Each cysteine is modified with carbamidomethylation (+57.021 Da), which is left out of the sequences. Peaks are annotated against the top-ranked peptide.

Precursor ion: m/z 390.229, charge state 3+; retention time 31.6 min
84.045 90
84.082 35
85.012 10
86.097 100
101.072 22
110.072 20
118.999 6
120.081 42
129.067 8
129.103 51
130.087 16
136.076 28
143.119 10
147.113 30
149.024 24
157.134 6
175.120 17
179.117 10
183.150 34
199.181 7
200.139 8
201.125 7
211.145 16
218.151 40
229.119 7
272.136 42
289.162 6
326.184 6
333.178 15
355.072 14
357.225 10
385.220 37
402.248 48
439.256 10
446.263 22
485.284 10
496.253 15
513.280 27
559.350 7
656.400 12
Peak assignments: y1 +K 147.113, y2 +A 218.151, y3 +D 333.178, y4 +L 446.263, y5 +I 559.350, y6 +P 656.400, b2 +RD 272.136, b3 +I 385.220, b4 +Q 513.280, y1-H2O 129.103, y1-NH3 130.087, y2-H2O 200.139, y2-NH3 201.125, b4-NH3 496.253, a3 357.225, a4 485.284, internal PI-CO 183.150, internal PI 211.145, internal DI 229.119, internal PILD 439.256, Imm-Q-NH3 84.045, Imm-K-NH3 84.082, Imm-L/I 86.097, Imm-Q 101.072
Ranked matches: {"RDIQPILDAK": 0.50, "RDLQPIIDAK": 0.50}
Mass alone cannot separate the I and L versions.

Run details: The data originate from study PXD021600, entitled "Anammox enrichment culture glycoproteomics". The study's record names Candidatus Kuenenia stuttgartensis and Candidatus Brocadia sapporoensis. Conditions of this sample: material: enrichment culture biomass. Proteolytic enzyme: trypsin. MS/MS on Q Exactive, fragmentation by HCD.